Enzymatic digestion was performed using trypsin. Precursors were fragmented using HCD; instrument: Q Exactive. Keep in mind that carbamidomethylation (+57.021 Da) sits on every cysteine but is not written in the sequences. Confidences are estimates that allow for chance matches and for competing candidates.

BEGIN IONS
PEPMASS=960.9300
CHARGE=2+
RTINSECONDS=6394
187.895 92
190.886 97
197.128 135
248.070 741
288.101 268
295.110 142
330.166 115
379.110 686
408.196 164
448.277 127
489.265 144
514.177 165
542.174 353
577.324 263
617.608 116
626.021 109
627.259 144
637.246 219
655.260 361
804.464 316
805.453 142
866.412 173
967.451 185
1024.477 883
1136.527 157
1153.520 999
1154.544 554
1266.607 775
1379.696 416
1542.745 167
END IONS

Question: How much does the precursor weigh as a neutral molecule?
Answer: 1919.845 Da, the result of (m/z minus 1.00728) times 2.

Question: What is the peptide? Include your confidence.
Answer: SCMYLIEGTSSDESTIK (prob. 99%)

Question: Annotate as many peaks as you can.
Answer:
b2	248.070
internal MY	295.110
b3	379.110
internal MYL	408.196
y4	448.277
a4	514.177
b4	542.174
y5	577.324
a5	627.259
b5-H2O	637.246
b5	655.260
y8	866.412
y9	967.451
y10	1024.477
y11	1153.520
y12	1266.607
y13	1379.696
y14	1542.745